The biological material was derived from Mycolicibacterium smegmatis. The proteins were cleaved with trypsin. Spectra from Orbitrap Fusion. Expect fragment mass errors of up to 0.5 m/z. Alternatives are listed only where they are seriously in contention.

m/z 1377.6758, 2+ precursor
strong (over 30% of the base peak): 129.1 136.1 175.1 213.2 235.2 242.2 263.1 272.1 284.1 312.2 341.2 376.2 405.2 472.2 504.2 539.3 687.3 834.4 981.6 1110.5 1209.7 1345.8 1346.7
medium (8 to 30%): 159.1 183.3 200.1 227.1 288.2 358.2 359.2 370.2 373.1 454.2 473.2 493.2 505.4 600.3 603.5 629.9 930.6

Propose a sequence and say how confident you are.
VYLQVLDM(ox)SDLDHVEFFANEVVR (confidence 0.99)

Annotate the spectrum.
175.1: y1, 373.1: y3, 687.3: y6, 834.4: y7, 981.6: y8, 1110.5: y9, 1209.7: y10, 1346.7: y11, 263.1: b2, 376.2: b3, 504.2: b4, 603.5: b5, 358.2: b3-H2O, 235.2: a2, 136.1: immonium Y, 505.4: b4 isotope

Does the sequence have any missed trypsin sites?
It has none.

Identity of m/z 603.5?
m/z 603.5 is identified as b5, representing the first 5 residues (VYLQV), charge 1+.